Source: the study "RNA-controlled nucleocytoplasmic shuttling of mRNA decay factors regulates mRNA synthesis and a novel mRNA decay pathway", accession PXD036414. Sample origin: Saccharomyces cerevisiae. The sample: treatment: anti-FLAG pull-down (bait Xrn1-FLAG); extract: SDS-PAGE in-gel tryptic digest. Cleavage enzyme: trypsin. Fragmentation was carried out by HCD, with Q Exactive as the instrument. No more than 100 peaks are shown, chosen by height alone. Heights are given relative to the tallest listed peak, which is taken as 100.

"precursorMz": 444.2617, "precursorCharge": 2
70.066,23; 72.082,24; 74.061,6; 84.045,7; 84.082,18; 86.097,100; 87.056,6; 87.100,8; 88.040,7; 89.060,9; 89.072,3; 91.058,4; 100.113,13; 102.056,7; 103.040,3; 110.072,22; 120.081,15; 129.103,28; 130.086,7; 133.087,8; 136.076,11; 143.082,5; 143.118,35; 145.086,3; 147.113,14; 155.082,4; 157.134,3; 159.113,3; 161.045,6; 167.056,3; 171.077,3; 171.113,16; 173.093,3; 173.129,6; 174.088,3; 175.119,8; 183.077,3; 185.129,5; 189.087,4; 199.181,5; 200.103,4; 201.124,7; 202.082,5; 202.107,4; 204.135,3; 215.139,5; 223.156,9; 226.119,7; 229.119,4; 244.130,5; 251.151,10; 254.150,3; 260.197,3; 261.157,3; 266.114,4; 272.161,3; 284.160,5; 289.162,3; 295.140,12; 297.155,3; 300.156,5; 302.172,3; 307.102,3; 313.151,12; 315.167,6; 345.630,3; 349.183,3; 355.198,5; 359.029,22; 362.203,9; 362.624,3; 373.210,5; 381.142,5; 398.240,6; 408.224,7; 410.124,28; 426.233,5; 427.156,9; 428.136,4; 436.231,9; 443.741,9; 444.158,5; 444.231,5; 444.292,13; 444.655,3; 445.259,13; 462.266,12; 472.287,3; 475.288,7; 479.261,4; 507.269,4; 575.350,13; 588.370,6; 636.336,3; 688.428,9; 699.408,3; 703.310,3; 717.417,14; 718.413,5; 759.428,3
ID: AVEILGSAK (0.90)
Calculated monoisotopic mass: 886.5124 Da
Mass error: -4.0 ppm
Intensity explained: 38%
Cleavages seen: 5 of 8
Source protein: SEH-associated protein 4 (SEA4, P38164)
Position in protein: 678-686
Protein's organism: Saccharomyces cerevisiae
Observed mass: 886.509 Da
Ions assigned: 72.082 immonium V; 84.045 immonium E-H2O; 84.082 immonium K-NH3; 86.097 immonium L/I; 87.100 immonium L/I 13C; 102.056 immonium E; 129.103 y1-H2O; 130.086 y1-NH3; 143.118 a2; 147.113 y1; 171.113 b2; 173.093 y4-NH3++; 201.124 y2-NH3; 272.161 a3; 300.156 b3; 362.203 y4; 475.288 y5; 588.370 y6; 699.408 y7-H2O; 717.417 y7